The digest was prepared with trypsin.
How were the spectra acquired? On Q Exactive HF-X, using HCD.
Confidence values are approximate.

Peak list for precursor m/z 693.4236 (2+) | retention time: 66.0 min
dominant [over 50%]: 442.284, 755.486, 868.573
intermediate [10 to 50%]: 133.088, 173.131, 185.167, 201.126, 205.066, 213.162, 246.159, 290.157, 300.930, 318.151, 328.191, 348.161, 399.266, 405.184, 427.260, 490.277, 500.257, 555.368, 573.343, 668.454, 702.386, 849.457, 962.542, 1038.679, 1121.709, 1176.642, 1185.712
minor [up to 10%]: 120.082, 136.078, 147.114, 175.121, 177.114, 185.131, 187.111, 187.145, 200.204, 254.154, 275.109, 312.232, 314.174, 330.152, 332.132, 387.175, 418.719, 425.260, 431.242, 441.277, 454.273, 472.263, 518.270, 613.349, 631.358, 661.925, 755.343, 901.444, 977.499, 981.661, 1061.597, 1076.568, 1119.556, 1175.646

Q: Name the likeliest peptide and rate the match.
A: TVM(ox)GILSLLPGLR, very strong

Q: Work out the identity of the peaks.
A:
m/z 175.121: y1
m/z 442.284: y4
m/z 555.368: y5
m/z 668.454: y6
m/z 755.486: y7
m/z 868.573: y8
m/z 981.661: y9
m/z 1038.679: y10
m/z 1185.712: y11
m/z 201.126: b2
m/z 348.161: b3
m/z 405.184: b4
m/z 518.270: b5
m/z 631.358: b6
m/z 425.260: y4-17
m/z 330.152: b3-18
m/z 387.175: b4-18
m/z 454.273: b5-64
m/z 500.257: b5-18
m/z 613.349: b6-18
m/z 173.131: a2
m/z 490.277: a5
m/z 205.066: int(M(ox)G)
m/z 318.151: int(M(ox)GI)

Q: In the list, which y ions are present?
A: y1, y4, y5, y6, y7, y8, y9, y10 and y11.